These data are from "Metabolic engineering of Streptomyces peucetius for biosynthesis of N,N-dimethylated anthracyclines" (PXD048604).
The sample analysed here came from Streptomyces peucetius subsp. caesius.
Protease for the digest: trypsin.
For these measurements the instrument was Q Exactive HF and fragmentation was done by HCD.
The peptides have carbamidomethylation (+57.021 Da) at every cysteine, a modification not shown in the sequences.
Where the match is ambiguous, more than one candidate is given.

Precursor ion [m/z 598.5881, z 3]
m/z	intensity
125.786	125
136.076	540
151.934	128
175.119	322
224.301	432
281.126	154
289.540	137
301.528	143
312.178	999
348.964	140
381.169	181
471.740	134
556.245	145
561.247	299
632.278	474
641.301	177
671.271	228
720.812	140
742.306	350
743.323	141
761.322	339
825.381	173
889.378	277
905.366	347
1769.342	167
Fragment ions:
y1+ 175.119
y2+ 312.178
y4+ 556.245
y5+ 671.271
y6+ 742.306
y7+ 905.366
b4+ 561.247
b4++ 281.126
b5+ 632.278
b6+ 761.322
b6++ 381.169
b7+ 889.378
b6-H2O+ 743.323
b7-CH4SO+ 825.381
imm. Y 136.076
Suggested sequence: M(ox)RQEAEQYADEDHR (almost certain)
Mods: oxidation on M1
Theoretical neutral mass: 1792.7435 Da
Share of listed intensity explained: 74%
Cleavages seen: 9 of 13
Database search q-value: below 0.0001
Protein: Chaperone protein DnaK (dnaK, A0ABY6IB50)
Neutral mass: 1792.742 Da